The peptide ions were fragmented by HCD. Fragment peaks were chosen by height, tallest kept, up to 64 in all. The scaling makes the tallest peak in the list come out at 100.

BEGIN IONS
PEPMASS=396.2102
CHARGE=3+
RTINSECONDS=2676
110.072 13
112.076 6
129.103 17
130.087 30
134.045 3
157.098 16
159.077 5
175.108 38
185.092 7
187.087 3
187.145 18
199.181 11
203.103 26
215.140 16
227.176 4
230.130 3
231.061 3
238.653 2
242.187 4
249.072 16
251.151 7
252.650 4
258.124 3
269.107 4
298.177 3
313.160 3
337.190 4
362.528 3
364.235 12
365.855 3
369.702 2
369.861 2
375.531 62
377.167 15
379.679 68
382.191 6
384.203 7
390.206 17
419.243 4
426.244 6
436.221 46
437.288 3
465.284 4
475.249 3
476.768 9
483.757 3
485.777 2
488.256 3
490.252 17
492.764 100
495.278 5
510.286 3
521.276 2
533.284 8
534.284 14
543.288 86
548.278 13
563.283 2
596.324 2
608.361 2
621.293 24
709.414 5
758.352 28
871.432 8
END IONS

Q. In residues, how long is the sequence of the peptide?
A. 10 amino acid residues.

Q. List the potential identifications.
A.
1. TTLLHMLKDD (confidence 99%)

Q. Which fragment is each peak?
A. 134.045 y1, 249.072 y2, 377.167 y3, 490.252 y4, 621.293 y5, 758.352 y6, 379.679 y6++, 871.432 y7, 436.221 y7++, 492.764 y8++, 543.288 y9++, 362.528 y9+++, 203.103 b2, 231.061 y2-H2O, 483.757 y8-H2O++, 534.284 y9-H2O++, 185.092 b2-H2O, 298.177 b3-H2O, 175.108 a2, 390.206 parent-H2O+++, 187.145 int(TL-CO), 199.181 int(LL-CO), 215.140 int(TL), 227.176 int(LL), 242.187 int(LK), 251.151 int(LH), 269.107 int(HM), 364.235 int(LLH), 382.191 int(LHM), 465.284 int(TLLH), 488.256 int(MLKD), 495.278 int(LLHM), 510.286 int(HMLK), 110.072 imm H